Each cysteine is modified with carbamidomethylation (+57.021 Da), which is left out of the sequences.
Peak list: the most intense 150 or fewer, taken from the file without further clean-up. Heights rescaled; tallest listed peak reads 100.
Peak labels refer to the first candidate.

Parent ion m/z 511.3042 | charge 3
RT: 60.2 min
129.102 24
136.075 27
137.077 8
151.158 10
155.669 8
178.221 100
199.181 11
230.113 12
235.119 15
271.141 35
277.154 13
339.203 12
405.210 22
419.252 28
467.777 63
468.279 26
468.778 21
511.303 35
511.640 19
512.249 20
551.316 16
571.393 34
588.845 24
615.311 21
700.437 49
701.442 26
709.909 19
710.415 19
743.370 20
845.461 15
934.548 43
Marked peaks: 571.393: y5; 700.437: y6 +E; 419.252: y7^2 +H; 934.548: y8 +P; 467.777: y8^2; 588.845: y10^2 +LE; 709.909: y11^2 +K[+114.0429]; 339.203: b2-17; 511.303: precursor^3; 235.119: internal-PH; 468.279: y8^2 13C; 468.778: y8^2 13C2; 511.640: precursor^3 13C; 701.442: y6 13C; 710.415: y11^2 13C
Hits:
- LK[+114.0429]LEPHEGLLLR [0.99]
PTMs: a diglycine remnant of ubiquitin on K2; Chemical formula: C69H118N20O19; Theoretical neutral mass: 1530.8882 Da; Intensity explained: 55%; Protein's organism: Homo sapiens; Residues the ladder does not order: L3-E4, G8-R12

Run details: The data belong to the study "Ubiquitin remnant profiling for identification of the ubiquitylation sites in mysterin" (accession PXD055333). This one is from Homo sapiens. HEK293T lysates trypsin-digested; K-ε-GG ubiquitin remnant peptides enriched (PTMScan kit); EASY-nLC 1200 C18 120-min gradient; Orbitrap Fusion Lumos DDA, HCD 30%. Sample details: strain: HEK293T; material: cells; genotype: mysterin RING finger and ATPase mutant (H4014N/K2426A/K2775A) overexpression; extract: K-ε-GG ubiquitin remnant peptide enrichment. Digestion enzyme: trypsin. Spectra were recorded on Orbitrap Fusion Lumos using HCD fragmentation.